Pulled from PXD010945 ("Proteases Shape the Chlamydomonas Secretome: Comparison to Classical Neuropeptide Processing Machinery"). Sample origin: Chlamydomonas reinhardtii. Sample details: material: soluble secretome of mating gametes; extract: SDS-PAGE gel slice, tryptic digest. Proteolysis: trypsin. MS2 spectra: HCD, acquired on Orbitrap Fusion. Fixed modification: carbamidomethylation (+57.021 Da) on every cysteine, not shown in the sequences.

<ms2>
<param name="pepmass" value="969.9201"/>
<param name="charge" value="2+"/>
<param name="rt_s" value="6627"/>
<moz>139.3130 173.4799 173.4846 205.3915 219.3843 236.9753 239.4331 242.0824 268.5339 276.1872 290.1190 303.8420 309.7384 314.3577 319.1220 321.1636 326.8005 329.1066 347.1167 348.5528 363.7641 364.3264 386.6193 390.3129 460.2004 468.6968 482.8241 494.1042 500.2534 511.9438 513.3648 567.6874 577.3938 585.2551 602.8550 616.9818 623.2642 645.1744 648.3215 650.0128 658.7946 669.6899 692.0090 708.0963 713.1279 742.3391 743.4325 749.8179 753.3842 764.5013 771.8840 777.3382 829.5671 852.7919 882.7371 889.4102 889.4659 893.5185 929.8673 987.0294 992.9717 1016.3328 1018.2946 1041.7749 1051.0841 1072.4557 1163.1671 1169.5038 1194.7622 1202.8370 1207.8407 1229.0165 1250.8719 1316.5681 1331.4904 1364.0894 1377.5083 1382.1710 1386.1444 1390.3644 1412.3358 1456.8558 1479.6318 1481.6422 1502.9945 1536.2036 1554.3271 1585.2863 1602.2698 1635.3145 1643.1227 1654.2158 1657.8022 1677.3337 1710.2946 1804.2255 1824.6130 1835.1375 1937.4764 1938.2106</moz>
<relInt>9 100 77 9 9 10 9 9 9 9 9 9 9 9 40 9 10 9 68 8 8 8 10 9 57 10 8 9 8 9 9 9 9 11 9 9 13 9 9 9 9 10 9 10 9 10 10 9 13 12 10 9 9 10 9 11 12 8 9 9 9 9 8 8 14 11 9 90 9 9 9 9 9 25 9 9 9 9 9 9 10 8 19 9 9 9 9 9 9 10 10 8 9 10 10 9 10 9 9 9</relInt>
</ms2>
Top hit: CWLYFPESNCPFYR (very likely)
Modified residues: only the fixed ones; Chemical formula: C91H119N21O23S2; Mass error: +1.4 ppm; Explained intensity: 27%; Stretches of unproven order: C1-W2, E7-N9, C10-R14
Peak annotations:
- 1169.5038: y9
- 347.1167: b2
- 460.2004: b3
- 319.1220: a2
- 1316.5681: y10
- 1479.6318: y11
- 623.2642: b4
- 585.2551: y9^2
- 1072.4557: y8
- 742.3391: y5
- 658.7946: y10^2
- 329.1066: b2-H2O